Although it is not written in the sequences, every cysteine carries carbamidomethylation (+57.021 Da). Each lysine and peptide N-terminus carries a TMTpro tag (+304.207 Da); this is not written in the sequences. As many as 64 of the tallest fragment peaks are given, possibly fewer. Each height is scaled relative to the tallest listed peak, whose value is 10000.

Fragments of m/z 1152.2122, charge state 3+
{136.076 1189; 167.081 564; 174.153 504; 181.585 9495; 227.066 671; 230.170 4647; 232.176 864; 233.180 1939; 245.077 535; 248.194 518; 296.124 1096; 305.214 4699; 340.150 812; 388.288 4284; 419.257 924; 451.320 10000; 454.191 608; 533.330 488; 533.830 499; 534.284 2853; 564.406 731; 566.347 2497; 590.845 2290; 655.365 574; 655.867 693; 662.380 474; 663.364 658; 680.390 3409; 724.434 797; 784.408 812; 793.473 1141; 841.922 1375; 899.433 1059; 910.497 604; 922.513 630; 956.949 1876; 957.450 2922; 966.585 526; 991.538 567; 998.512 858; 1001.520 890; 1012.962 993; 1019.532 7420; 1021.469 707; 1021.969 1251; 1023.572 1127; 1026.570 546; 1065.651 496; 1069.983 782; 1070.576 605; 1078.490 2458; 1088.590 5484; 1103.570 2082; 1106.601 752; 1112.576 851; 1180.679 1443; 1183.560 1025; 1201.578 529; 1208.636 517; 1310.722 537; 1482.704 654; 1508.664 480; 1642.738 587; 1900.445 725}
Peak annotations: {"227.07": "internal DE-H2O", "245.08": "internal DE", "305.21": "whole tag", "419.26": "b1", "451.32": "y1", "533.33": "b4++", "533.83": "b4++ isotope", "534.28": "b2", "566.35": "y2", "590.85": "b5++", "655.37": "b6++", "655.87": "b6++ isotope", "662.38": "y3-H2O", "663.36": "y3-NH3", "680.39": "y3", "784.41": "b8++", "793.47": "y4", "841.92": "b9++", "899.43": "b10++", "922.51": "y5", "956.95": "b11++", "957.45": "b11++ isotope", "966.59": "b3", "991.54": "y6-H3PO4", "1012.96": "b12-NH3++", "1021.47": "b12++", "1021.97": "b12++ isotope", "1065.65": "b4", "1069.98": "b13-NH3++", "1078.49": "b13++", "1088.59": "y7-H3PO4", "1180.68": "b5", "1183.56": "b15++"}
Likeliest peptide: NDKVDEEEDDDENIPS(ph)ELNDK, probability 99%
Elemental formula: C122[13C]21H228N29[15N]6O60P
Precursor error: +0.5 ppm
Matched intensity: 54%
From protein: N-alpha-acetyltransferase 15, NatA auxiliary subunit, putative (PF3D7_1244100, Q8I4Y9)
Position in protein: 673-693
Species: Plasmodium falciparum
Measured neutral mass: 3453.615 Da
Order taken from the database: I14-P15

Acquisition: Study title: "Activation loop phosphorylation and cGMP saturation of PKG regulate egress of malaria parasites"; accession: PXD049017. Material from Plasmodium falciparum 3D7 was analysed. Conditions of this sample: strain: 3D7; material: schizonts; treatment: compound 2 for 2 h then washout for 15 min; extract: phosphopeptides (SMOAC TiO2 and Fe-NTA), high pH reversed-phase fraction; tmt mix: PKG-GFP control, pkg T695A and pkg T695E lines (rapamycin treated), 3 biological x 2 technical replicates; fraction: 4. The protease used was trypsin. Mass spectrometer: Orbitrap Eclipse. Fragmentation method: HCD.